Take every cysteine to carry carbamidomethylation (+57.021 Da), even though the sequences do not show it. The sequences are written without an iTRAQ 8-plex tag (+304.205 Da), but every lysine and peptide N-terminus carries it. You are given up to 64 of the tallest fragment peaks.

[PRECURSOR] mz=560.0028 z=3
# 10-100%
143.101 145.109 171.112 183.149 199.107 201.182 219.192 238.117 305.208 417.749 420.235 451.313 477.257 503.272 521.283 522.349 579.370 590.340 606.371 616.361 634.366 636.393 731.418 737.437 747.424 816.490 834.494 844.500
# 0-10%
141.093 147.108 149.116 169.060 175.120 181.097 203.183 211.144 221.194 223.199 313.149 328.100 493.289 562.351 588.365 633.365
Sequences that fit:
- DTIPIPTGGAK	very strong, 99%
PTMs: only the fixed ones; Chemical formula: C61[13C]14H128N18[15N]2O22; Mass error: -3.4 ppm; Explained intensity: 78%; Backbone bonds with an ion: 10 of 10; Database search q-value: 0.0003; Observed mass: 1676.987 Da; Residues the ladder does not order: none
Peak annotations: int PT-CO at 171.11, int PT-H2O at 181.10, int IP-CO at 183.15, int PT at 199.11, int IP at 211.14, cleaved tag at 305.21, int PTGG at 313.15, y6++ at 417.75, b1 at 420.24, y1 at 451.31, a2 at 493.29, b2-H2O at 503.27, b2 at 521.28, y2 at 522.35, y3-NH3 at 562.35, y3 at 579.37, a3 at 606.37, b3-H2O at 616.36, b3 at 634.37, y4 at 636.39, b4 at 731.42, y5 at 737.44, y6 at 834.49, b5 at 844.50

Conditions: Enzyme used for proteolysis: trypsin. Tandem mass spectra were obtained on Q Exactive.